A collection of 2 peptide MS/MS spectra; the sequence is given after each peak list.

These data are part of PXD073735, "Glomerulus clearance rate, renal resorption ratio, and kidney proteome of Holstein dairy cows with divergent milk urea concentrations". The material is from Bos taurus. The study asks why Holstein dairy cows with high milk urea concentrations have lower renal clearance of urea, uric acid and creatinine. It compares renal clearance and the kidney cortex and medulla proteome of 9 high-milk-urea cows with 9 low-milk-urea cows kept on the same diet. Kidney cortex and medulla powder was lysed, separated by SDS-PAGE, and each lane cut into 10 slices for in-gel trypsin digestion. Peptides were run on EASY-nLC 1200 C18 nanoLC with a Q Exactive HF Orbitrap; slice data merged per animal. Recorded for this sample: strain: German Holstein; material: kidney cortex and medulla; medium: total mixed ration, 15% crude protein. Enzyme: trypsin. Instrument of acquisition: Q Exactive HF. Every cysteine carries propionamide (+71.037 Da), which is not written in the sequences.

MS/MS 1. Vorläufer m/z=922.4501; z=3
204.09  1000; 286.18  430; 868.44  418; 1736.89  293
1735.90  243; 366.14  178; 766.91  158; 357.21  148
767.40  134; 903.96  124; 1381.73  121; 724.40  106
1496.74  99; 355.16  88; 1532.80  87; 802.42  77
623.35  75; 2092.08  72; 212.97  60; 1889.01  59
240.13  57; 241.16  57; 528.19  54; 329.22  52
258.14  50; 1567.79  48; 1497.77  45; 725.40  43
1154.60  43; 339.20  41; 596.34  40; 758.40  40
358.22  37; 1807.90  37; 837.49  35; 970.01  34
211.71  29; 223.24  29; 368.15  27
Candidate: SVVAPAADGGLNLTSTFLR with an N-glycan of about 876 Da, composition not settled (0.90)
Measured neutral mass: 2764.328 Da
Peak assignments: {"623.35": "y5", "724.40": "y6", "837.49": "y7", "1532.80": "y15", "766.91": "y15^2", "802.42": "y16^2", "286.18": "b3", "357.21": "b4", "596.34": "b7", "758.40": "y15-NH3^2", "339.20": "b4-H2O", "329.22": "a4", "204.09": "ox HexNAc", "366.14": "ox HexHexNAc", "528.19": "ox Hex2HexNAc", "1889.01": "Y0", "2092.08": "Y1", "240.13": "internal-APA", "355.16": "internal-PAAD"}

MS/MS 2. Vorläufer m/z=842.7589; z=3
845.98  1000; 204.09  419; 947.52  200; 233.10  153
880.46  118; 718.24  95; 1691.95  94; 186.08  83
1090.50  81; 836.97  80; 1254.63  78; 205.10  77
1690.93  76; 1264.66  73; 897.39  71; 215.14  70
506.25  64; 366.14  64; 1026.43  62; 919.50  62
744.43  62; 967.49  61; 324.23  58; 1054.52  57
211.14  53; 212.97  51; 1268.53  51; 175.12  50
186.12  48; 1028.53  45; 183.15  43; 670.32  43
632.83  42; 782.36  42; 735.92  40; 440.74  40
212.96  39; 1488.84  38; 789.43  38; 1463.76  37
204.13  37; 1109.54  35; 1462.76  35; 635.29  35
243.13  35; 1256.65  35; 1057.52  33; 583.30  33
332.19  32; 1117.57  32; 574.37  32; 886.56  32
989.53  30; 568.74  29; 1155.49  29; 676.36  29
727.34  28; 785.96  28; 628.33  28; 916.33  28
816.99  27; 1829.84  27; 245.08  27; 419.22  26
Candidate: IPLIHQALELANR plus an N-glycan near 1038 Da; its composition is open (0.90)
Measured neutral mass: 2525.255 Da
Peak assignments: {"175.12": "y1", "211.14": "b2", "324.23": "b3", "574.37": "b5", "886.56": "b8", "183.15": "a2", "186.08": "ox HexNAc-H2O", "204.09": "ox HexNAc", "366.14": "ox HexHexNAc", "744.43": "Y0^2", "845.98": "Y1^2", "947.52": "Y2^2", "1028.53": "Y3^2", "1690.93": "Y1", "215.14": "internal-LE-CO", "243.13": "internal-LE", "1691.95": "Y1 13C"}